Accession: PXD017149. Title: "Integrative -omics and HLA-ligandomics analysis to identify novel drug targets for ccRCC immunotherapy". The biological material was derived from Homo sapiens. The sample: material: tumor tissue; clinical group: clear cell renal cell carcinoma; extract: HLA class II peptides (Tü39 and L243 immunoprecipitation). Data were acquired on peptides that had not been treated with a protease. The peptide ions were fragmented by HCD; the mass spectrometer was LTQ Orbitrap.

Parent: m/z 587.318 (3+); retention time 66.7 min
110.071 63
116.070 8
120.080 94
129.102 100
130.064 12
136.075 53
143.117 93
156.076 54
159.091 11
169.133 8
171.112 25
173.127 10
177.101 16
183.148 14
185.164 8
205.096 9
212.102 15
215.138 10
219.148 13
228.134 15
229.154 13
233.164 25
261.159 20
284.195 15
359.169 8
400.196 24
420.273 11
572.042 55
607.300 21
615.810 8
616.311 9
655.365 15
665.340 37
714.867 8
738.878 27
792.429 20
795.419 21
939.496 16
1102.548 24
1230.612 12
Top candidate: GILFVQYFHRVPFH - 99%
Elemental formula: C88H122N22O17 | Calculated monoisotopic mass: 1758.9358 Da | Intensity explained: 68% | Protein match: Galectin-9 (LGALS9, O00182) | Position in protein: 116-129 | Protein's organism: Homo sapiens
Ion assignments:
- 156.076: y1
- 400.196: y3
- 655.365: y5
- 792.429: y6
- 939.496: y7
- 1102.548: y8
- 1230.612: y9
- 615.810: y9²⁺
- 665.340: y10²⁺
- 738.878: y11²⁺
- 795.419: y12²⁺
- 171.112: b2
- 284.195: b3
- 607.300: y9-NH3²⁺
- 143.117: a2
- 228.134: internal VQ
- 233.164: internal LF-CO
- 261.159: internal LF
- 110.071: imm. H
- 120.080: imm. F
- 136.075: imm. Y
- 616.311: y9²⁺ iso1